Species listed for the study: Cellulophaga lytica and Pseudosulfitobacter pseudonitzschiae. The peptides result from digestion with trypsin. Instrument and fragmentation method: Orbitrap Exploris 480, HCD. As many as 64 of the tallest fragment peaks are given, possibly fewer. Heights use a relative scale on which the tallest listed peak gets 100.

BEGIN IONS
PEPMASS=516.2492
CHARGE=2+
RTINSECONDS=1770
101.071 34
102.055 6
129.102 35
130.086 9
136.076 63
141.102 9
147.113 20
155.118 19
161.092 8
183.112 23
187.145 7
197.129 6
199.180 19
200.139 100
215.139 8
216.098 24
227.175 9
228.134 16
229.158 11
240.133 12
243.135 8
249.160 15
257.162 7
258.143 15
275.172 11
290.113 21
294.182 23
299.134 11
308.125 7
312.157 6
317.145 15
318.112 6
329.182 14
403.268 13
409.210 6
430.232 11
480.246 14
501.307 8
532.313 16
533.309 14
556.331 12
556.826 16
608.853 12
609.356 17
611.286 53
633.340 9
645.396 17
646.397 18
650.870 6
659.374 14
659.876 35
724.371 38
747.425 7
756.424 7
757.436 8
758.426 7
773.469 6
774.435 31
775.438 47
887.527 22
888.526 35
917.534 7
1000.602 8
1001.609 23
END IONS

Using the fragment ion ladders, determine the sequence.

With m/z 516.2492 and charge 2+, the precursor has a neutral mass of 1030.484 Da.

Start at 19.018 (water plus a proton) and follow the y series from the C-terminus:
y1 147.113: +128.095 = K
y2 294.182: +147.069 = F
y3 409.210: +115.028 = D
y4 480.246: +71.036 = A
y5 611.286: +131.040 = M
y6 724.371: +113.085 = L/I
From the final y ion to the whole peptide (MH+): 307.12 = an unassigned stretch

Combined: <307.12>LMADFK. These steps give only the mass of each gap. Mass does not tell L from I, so L stands for either.

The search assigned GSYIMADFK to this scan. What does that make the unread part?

The gap of 307.12 is GSY, calculated 307.117.
The whole peptide comes to 1030.479 Da, against 1030.484 measured.

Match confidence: 99%
Peaks accounted for:
mz,ion
147.113,y1
294.182,y2
409.210,y3
480.246,y4
611.286,y5
724.371,y6
308.125,b3
129.102,y1-H2O
130.086,y1-NH3
290.113,b3-H2O
318.112,int(MAD)
136.076,immonium Y
Apparently also in the isolation window: NLTSQLIEIEKQK/3 at m/z 515.30, with b2 228.134, y2 275.172, b3 329.182, y3 403.268, y4 532.313, y5 645.396, y6 774.435, y8 1000.602